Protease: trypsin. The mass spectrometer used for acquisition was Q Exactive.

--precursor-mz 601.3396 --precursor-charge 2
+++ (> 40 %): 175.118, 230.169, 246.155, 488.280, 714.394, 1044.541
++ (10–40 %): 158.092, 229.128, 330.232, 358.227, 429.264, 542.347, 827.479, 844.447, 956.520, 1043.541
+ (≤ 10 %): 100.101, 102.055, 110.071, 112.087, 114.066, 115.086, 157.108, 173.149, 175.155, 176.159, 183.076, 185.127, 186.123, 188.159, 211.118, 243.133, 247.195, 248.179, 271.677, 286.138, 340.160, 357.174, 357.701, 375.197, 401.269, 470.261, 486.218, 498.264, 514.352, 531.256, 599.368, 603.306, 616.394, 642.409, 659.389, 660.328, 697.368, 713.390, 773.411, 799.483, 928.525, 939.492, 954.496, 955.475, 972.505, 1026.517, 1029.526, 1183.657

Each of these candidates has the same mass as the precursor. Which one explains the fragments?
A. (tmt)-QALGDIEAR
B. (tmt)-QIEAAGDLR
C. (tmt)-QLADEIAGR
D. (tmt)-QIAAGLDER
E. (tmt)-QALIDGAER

Answer: A

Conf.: 99%
Fragment annotation: y2 = 246.155 | b5 = 714.394 | y4 = 488.280 | y1 = 175.118 | cleaved tag = 230.169 | b1 = 358.227 | b7 = 956.520 | b2 = 429.264 | y8 = 844.447 | b6 = 827.479 | y1-NH3 = 158.092 | b3 = 542.347 | a1 = 330.232 | y2-NH3 = 229.128 | y6 = 660.328 | y7 = 773.411 | imm E = 102.055 | imm R-NH3 = 112.087 | b4 = 599.368 | a7 = 928.525 | a2 = 401.269 | y3 = 375.197 | IE internal = 243.133 | a3 = 514.352 | LGD internal = 286.138 | b5-NH3 = 697.368 | ALGD internal = 357.174 | a6 = 799.483 | y1-H2O = 157.108 | y5 = 603.306 | b7-NH3 = 939.492 | AL internal = 185.127